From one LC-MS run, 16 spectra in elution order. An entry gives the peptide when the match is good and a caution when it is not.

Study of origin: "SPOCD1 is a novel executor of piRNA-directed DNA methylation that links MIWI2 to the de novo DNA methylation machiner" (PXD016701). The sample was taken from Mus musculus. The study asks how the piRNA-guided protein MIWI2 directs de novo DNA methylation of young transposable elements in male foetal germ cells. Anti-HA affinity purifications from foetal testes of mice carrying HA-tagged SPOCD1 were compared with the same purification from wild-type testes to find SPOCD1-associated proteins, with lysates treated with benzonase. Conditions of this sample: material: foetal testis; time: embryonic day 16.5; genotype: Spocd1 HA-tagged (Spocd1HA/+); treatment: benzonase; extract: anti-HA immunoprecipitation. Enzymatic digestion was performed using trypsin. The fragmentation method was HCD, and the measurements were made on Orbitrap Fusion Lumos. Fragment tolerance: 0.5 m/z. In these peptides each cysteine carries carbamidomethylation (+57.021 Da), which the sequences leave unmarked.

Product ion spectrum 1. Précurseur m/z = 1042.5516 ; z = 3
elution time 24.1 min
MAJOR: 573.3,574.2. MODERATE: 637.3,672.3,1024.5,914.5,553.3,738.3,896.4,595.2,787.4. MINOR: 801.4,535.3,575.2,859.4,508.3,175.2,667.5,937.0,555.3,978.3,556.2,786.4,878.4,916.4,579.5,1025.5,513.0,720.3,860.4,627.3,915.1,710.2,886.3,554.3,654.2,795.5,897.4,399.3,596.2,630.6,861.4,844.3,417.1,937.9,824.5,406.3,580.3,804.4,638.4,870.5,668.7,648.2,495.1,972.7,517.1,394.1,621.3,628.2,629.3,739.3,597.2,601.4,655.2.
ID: no peptide assigned
Precursor neutral mass: 3124.633 Da

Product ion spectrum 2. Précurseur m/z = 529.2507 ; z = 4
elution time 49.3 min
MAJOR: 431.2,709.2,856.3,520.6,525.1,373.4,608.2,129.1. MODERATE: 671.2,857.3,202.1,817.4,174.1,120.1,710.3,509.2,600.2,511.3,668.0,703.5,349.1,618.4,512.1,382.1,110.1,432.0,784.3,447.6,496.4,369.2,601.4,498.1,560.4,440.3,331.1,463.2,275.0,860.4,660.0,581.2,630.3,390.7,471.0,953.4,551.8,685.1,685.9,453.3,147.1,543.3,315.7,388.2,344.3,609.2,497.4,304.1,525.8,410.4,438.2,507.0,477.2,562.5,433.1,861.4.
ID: HEDAQKAVDEMN[Deamidated]GKELNGK (more likely than not, 70%) / HEDAQKAVDEMNGKELN[Deamidated]GK (less likely, 25%)
Precursor neutral mass: 2112.974 Da
Matched peaks (best match): 110.1 immonium H; 129.1 y1-18; 147.1 y1; 373.4 y7(2+); 382.1 b3; 390.7 b7(2+); 431.2 y4; 432.0 y4 M+1; 440.3 b8(2+); 496.4 y9(2+); 498.1 b9(2+); 525.1 precursor-18(4+); 562.5 b10(2+); 581.2 b5; 618.4 y11(2+); 668.0 y12(2+); 703.5 y13(2+); 709.2 b6; 710.3 b6 M+1; 860.4 y8; 861.4 y8 M+1

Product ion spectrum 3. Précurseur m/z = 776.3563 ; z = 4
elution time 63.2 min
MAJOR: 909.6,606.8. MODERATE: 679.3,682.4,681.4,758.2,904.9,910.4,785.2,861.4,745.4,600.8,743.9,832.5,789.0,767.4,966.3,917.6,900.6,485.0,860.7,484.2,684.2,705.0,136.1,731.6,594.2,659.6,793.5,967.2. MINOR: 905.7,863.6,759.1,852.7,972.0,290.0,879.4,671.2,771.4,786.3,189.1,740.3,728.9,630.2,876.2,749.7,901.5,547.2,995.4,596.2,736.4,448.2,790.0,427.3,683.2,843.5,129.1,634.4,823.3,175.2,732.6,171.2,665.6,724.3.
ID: TSYYRNPLCEPGSSGASGGGHSSSASVSSVR at M+1 (almost certain, 99%)
Bonds covered: 17 of 30
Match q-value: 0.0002
Precursor neutral mass: 3101.396 Da (M+1 peak)
Order taken from the database: T1-S2, Y4-R5, P7-L8, C9-E10, G15-A16, S17-H21, S23-A25, S28-V30
Matched peaks: 136.1 immonium Y; 175.2 y1; 189.1 b2; 448.2 y4; 547.2 y5; 606.8 y21(3+); 634.4 y6; 671.2 b5; 681.4 y15(2+); 745.4 y17(2+); 785.2 b6; 786.3 b6 M+1; 789.0 y18(2+); 832.5 y19(2+); 860.7 y20(2+); 879.4 y9; 909.6 y21(2+); 917.6 y28(3+); 966.3 y10; 967.2 y10 M+1; 995.4 b8

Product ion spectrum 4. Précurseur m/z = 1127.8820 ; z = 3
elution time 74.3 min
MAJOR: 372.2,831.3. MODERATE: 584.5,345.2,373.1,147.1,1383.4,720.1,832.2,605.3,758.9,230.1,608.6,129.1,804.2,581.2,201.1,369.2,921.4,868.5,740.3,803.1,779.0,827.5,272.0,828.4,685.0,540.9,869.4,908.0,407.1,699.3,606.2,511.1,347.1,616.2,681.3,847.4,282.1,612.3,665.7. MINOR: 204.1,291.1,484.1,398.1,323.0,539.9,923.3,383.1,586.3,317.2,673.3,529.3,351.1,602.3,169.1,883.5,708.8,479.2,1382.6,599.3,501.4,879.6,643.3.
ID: TQDPSSPCTTPSPTTQSPAPSAIKDSPSAIPAGK at M+2 (highly likely, 90%)
Bonds covered: 13 of 33
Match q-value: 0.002
Precursor neutral mass: 3380.624 Da (M+2 peak)
Order taken from the database: T1-Q2, P4-S5, P7-Q16, P18-A19, P20-D25, S28-I30, P31-A32
Matched peaks: 129.1 y1-18; 147.1 y1; 204.1 y2; 230.1 b2; 317.2 a3; 345.2 b3; 372.2 y4; 373.1 y4 M+1; 511.1 b5-18; 529.3 b5; 616.2 b6; 643.3 y7; 720.1 y15(2+); 740.3 y8; 804.2 y17(2+); 827.5 y9; 847.4 y18(2+); 1382.6 y28(2+)

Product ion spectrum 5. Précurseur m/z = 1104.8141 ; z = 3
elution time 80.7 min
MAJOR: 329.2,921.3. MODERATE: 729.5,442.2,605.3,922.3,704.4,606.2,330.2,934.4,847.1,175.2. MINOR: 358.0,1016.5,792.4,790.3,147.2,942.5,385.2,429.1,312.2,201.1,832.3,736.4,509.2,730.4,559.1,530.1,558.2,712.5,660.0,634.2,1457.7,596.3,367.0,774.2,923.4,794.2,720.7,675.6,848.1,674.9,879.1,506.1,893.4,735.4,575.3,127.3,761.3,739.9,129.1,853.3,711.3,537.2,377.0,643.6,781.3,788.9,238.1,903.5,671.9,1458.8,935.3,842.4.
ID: SRTCETGEPMEAETCDPGTEGPSQVYLPGR at M+1 (almost certain, 99%)
Bonds covered: 15 of 29
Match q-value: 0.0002
Precursor neutral mass: 3311.420 Da (M+1 peak)
Order taken from the database: S1-E5, P9-M10, E11-E13, C15-D16, P17-G21, P22-S23, P28-G29
Matched peaks: 175.2 y1; 312.2 y3-17; 329.2 y3; 442.2 y4; 575.3 b10(2+); 605.3 y5; 634.2 b5; 704.4 y6; 729.5 y14(2+); 735.4 b6; 739.9 b13(2+); 790.3 b14(2+); 792.4 b7; 832.3 y7; 893.4 a8; 921.3 b8; 922.3 b8 M+1; 1016.5 y9; 1457.7 y14; 1458.8 y14 M+1

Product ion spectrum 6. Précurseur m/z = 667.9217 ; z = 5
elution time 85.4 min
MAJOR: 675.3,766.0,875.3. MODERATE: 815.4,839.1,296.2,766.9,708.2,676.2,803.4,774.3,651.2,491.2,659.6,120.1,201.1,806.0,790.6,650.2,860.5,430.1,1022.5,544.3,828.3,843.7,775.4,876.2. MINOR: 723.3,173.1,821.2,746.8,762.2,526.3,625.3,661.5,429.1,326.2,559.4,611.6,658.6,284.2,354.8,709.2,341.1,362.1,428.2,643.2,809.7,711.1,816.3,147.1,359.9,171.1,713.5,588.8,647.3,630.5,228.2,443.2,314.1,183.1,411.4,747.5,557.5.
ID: GKQLEGTECPLHVVHPPTGEEFALGCGVCR at M+1 (highly likely, 90%)
Bonds covered: 6 of 29
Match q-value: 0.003
Precursor neutral mass: 3334.572 Da (M+1 peak)
Order taken from the database: G1-Q3, L4-H15, P16-A23, G27-R30
Matched peaks: 120.1 immonium F; 296.2 b3-18; 314.1 b3; 326.2 y5(2+); 354.8 y6(2+); 411.4 y7(2+); 491.2 y4; 651.2 y5; 708.2 y6; 709.2 y6 M+1; 766.0 b21(3+) or b14-18(2+); 815.4 b22(3+) or a8; 821.2 y7; 843.7 b15(2+); 875.3 y8-17; 876.2 y8-17 M+1; 1022.5 y9-17

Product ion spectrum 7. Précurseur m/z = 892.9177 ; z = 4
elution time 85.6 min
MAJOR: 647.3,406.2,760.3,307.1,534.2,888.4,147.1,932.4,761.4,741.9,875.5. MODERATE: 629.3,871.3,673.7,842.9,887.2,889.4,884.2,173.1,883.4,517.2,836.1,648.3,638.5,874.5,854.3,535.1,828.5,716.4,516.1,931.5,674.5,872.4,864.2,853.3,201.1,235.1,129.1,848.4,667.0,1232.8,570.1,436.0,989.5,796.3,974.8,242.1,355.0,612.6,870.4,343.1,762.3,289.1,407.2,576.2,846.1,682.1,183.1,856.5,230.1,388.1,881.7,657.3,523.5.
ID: EASGNEEFKDEIVNDRDSSAVGNDTQLIQVCK at M+1 (highly likely, 90%)
Bonds covered: 11 of 31
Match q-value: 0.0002
Precursor neutral mass: 3567.642 Da (M+1 peak)
Order taken from the database: E1-A2, S3-F8, K9-V21, G22-N23, T25-Q26
Matched peaks: 129.1 y1-18; 147.1 y1; 173.1 a2; 183.1 b2-18; 201.1 b2; 289.1 y2-18; 307.1 y2; 388.1 y3-18; 406.2 y3; 407.2 y3 M+1; 517.2 y4-17; 534.2 y4; 535.1 y4 M+1; 570.1 b6-18; 629.3 y5-18; 638.5 y11(2+); 647.3 y5; 648.3 y5 M+1; 760.3 y6; 761.4 y6 M+1; 864.2 b8; 870.4 y7-18; 974.8 b17(2+) or b27(3+); 989.5 y8; 1232.8 b23(2+)

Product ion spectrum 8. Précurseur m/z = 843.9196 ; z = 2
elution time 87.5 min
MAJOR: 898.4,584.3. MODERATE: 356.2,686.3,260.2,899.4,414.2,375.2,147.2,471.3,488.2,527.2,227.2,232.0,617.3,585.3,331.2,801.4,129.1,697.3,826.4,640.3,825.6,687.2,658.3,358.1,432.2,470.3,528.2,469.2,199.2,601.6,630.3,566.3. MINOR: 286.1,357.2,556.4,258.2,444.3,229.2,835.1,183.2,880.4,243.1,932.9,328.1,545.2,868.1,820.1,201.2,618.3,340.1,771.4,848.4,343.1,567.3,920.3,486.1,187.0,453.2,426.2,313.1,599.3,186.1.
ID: CVATILMPN[Deamidated]GTPQQR (almost certain, 98%)
Bonds covered: 8 of 14
Precursor neutral mass: 1685.825 Da
Order taken from the database: C1-V2, G10-R15
Matched peaks: 232.0 a2; 260.2 b2; 286.1 y2-17; 313.1 b3-18; 331.2 b3; 414.2 b4-18 or y3-17; 432.2 b4; 527.2 b5-18; 545.2 b5; 630.3 a6; 640.3 b6-18; 658.3 b6; 686.3 y6; 687.2 y6 M+1; 771.4 b7-18; 801.4 y7; 835.1 precursor-18(2+); 880.4 y8-18; 898.4 y8; 899.4 y8 M+1

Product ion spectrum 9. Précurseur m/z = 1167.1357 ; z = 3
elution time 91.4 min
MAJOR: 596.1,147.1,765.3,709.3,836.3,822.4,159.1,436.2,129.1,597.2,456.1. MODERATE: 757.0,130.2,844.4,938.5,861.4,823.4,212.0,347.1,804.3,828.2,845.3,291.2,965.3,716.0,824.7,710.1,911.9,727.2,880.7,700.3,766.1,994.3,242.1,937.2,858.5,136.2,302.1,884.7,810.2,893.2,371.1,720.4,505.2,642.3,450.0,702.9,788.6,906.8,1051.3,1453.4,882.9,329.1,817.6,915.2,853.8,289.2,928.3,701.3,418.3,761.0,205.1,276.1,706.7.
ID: IGGDGNSKDDDPNEDWCAVCQNGGDLLCCEK at M+1 (highly likely, 90%)
Bonds covered: 13 of 30
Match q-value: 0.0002
Precursor neutral mass: 3498.385 Da (M+1 peak)
Order taken from the database: I1-D9, D10-D15, A18-V19, C20-N22, G24-D25
Matched peaks: 129.1 y1-18; 147.1 y1; 159.1 immonium W; 276.1 y2; 436.2 y3; 596.1 y4; 597.2 y4 M+1; 709.3 y5; 710.1 y5 M+1; 727.2 y12(2+); 765.3 b15(2+); 804.3 y6-18; 822.4 y6; 823.4 y6 M+1; 844.4 b9; 858.5 b16(2+); 938.5 b17(2+); 965.3 b18-17(2+) or b18-18(2+); 994.3 y8; 1051.3 y9; 1453.4 y12

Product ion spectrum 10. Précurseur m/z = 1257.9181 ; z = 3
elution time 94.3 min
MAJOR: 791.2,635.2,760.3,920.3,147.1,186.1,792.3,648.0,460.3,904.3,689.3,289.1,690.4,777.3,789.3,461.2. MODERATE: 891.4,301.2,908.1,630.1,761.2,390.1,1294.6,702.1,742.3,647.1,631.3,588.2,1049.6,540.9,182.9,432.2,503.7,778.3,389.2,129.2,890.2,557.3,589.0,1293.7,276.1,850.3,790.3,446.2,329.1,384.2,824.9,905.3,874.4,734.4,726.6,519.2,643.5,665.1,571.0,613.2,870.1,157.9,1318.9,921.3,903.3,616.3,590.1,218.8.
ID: SSRDLMVTSASPGDSEAGGGTSVISQPYELGVSSGDGGR at M+1 (highly likely, 90%)
Bonds covered: 11 of 38
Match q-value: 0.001
Precursor neutral mass: 3770.732 Da (M+1 peak)
Order taken from the database: S1-D4, L5-V7, T8-S11, P12-G19, G20-Q26, P27-E29, G35-D36, G37-R39
Matched peaks: 147.1 a2; 289.1 y3; 446.2 b4; 461.2 y5; 635.2 y7; 734.4 y8; 789.3 b7; 790.3 b7 M+1; 791.2 y9; 792.3 y9 M+1; 903.3 b19(2+); 904.3 y10; 905.3 y10 M+1; 1293.7 y13; 1318.9 y28(2+)

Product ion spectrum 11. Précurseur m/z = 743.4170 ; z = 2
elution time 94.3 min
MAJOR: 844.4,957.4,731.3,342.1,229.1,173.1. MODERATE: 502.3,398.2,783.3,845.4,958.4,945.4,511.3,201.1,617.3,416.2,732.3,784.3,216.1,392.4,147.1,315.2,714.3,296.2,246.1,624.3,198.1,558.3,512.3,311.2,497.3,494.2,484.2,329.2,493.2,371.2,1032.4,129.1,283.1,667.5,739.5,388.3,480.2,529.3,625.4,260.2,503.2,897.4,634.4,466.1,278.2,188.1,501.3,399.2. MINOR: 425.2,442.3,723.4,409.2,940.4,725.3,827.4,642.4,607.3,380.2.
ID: SLNTLLLNN[Deamidated]NQIK (highly likely, 85%) / SLNTLLLNNN[Deamidated]QIK (less likely, 15%)
Bonds covered: 11 of 12
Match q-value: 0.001
Precursor neutral mass: 1484.819 Da
Order taken from the database: S1-L2
Matched peaks (best match): 129.1 y1-18; 147.1 y1; 173.1 a2; 201.1 b2; 260.2 y2; 315.2 b3; 371.2 y3-17; 388.3 y3; 398.2 b4-18; 416.2 b4; 484.2 y4-18; 501.3 a5; 502.3 y4; 503.2 y4 M+1; 511.3 b5-18; 529.3 b5; 617.3 y5; 624.3 b6-18; 642.4 b6; 714.3 y6-17; 731.3 y6; 732.3 y6 M+1; 827.4 y7-17; 844.4 y7; 845.4 y7 M+1; 957.4 y8; 958.4 y8 M+1

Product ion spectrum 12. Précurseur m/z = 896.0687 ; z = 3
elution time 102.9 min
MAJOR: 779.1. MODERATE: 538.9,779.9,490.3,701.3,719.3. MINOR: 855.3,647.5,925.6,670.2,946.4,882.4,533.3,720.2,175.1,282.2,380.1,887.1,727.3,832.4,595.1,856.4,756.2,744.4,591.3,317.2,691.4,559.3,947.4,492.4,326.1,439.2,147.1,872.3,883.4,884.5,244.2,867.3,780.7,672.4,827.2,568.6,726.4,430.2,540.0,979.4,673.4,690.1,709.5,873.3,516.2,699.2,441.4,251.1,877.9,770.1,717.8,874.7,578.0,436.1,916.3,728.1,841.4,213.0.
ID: YGSQCMQPNNIM[Oxidation]GIENICELAAR at M+1 (highly likely, 95%)
Bonds covered: 10 of 22
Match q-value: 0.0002
Precursor neutral mass: 2685.184 Da (M+1 peak)
Order taken from the database: Y1-Q4, C5-M6, P8-E15
Matched peaks: 175.1 y1; 317.2 y3; 430.2 y4; 436.1 b4; 559.3 y5; 701.3 y6-18; 719.3 y6; 720.2 y6 M+1; 727.3 b6; 728.1 b6 M+1; 832.4 y7; 855.3 b7; 856.4 b7 M+1; 946.4 y8; 947.4 y8 M+1

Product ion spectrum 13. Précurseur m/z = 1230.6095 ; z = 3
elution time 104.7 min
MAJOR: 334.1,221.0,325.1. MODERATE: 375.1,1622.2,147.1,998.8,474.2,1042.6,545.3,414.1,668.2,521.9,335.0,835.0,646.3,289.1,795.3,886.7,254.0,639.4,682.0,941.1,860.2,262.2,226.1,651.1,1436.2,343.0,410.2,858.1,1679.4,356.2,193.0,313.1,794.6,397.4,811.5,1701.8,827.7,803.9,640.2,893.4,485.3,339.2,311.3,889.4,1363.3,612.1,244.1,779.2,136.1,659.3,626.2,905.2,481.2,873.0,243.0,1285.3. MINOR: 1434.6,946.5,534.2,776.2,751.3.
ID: GYILPEESYIHTNYQPAGIAVSDQPGNQTAVLDK at M+1 (highly likely, 85%)
Bonds covered: 12 of 33
Precursor neutral mass: 3688.807 Da (M+1 peak)
Order taken from the database: G1-Y2, P5-S8, Y9-Q15, P16-Q24, P25-Q28
Matched peaks: 136.1 immonium Y; 147.1 y1; 193.0 a2; 221.0 b2; 244.1 y2-18; 262.2 y2; 334.1 b3; 375.1 y3; 474.2 y4; 521.9 y10(2+); 545.3 y5; 646.3 y6; 889.4 b8; 905.2 b15(2+); 941.1 y19(2+); 1042.6 y10; 1622.2 y30(2+)

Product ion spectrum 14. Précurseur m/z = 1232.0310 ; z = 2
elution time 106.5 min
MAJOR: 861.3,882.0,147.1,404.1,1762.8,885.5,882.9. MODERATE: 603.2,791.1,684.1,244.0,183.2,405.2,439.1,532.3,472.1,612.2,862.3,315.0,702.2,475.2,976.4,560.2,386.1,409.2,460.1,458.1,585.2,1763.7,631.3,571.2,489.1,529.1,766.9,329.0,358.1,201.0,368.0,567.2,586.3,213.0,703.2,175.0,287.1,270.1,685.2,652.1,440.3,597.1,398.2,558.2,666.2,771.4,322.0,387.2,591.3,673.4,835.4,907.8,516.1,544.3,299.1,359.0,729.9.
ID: DINECALDPDICAN[Deamidated]GICENLR (about even, 50%) / DINECALDPDICANGICEN[Deamidated]LR (less likely, 10%)
Precursor neutral mass: 2462.047 Da
Matched peaks (best match): 175.0 y1; 201.0 a2; 270.1 y2-18; 315.0 a3; 472.1 b4; 766.9 y13(2+); 861.3 y7; 862.3 y7 M+1; 976.4 y8

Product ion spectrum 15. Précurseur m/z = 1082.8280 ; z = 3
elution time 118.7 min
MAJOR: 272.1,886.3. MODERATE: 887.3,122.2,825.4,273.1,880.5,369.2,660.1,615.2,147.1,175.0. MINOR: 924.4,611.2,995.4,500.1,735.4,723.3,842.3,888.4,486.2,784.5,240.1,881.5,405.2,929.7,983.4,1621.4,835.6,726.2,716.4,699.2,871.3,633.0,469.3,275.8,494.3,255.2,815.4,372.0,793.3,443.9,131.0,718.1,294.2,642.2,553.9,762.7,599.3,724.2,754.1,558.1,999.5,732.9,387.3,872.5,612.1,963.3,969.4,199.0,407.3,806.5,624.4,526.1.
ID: QENQENVGVSGLEQLGCEFQLPEGSEDPR at M+1 (highly likely, 90%)
Bonds covered: 8 of 28
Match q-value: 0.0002
Precursor neutral mass: 3245.462 Da (M+1 peak)
Order taken from the database: Q1-N3, E5-V7, G8-Q20, P22-E23, G24-D27
Matched peaks: 175.0 y1; 240.1 b2-18; 272.1 y2; 369.2 y3-18; 372.0 b3; 500.1 b4; 611.2 b5-18; 642.2 y6-18; 660.1 y6; 726.2 b6-17; 842.3 b7; 871.3 a8; 886.3 y8; 887.3 y8 M+1; 999.5 y9

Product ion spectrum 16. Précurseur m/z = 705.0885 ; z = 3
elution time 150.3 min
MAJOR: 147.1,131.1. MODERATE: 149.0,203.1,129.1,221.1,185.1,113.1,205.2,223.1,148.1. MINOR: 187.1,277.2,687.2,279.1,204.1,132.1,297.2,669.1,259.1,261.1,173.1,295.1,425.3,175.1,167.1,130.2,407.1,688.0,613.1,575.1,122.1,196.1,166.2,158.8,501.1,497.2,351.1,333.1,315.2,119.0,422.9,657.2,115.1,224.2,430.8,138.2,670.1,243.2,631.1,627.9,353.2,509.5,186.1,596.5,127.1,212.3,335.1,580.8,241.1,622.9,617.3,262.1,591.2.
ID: KLPAFALIPIHQLQHEKK at M+2 (highly likely, 90%)
Bonds covered: 2 of 17
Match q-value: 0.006
Precursor neutral mass: 2112.244 Da (M+2 peak)
Order taken from the database: K1-H15, E16-K17
Matched peaks: 129.1 y1-18; 147.1 y1; 203.1 y3(2+)